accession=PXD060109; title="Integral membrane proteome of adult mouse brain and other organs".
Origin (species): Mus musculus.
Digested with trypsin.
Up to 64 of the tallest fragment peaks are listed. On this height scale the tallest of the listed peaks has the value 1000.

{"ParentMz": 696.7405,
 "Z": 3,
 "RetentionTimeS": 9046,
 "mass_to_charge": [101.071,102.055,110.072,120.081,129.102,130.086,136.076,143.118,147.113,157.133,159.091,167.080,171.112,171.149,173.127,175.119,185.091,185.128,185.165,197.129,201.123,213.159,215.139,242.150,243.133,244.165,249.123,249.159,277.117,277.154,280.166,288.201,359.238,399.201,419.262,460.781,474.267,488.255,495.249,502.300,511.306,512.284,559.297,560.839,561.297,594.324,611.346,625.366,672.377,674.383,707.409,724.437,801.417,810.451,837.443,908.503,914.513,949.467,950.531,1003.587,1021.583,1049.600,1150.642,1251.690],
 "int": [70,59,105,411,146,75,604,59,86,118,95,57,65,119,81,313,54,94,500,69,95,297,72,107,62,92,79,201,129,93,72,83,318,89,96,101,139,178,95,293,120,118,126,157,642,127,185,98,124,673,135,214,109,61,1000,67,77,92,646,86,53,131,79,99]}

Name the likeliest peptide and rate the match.
LVANNVIITTVLYLSDALR (confidence 0.99)

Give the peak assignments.
175.119 y1
288.201 y2
359.238 y3
474.267 y4
561.297 y5
674.383 y6
837.443 y7
950.531 y8
1049.600 y9
1150.642 y10
1251.690 y11
213.159 b2
512.284 b5
611.346 b6
724.437 b7
495.249 b5-NH3
594.324 b6-NH3
707.409 b7-NH3
185.165 a2
143.118 internal VA-CO
157.133 internal AL-CO
171.112 internal VA
173.127 internal TV-CO
185.128 internal AL
197.129 internal IT-H2O
201.123 internal TV
215.139 internal IT
249.159 internal LY-CO
277.154 internal LY
399.201 internal VANN
136.076 Imm-Y

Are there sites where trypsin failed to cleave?
No site was missed.

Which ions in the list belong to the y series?
y1, y2, y3, y4, y5, y6, y7, y8, y9, y10 and y11.

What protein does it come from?
Dedicator of cytokinesis protein 4 (Dock4, P59764), residues 973 to 991.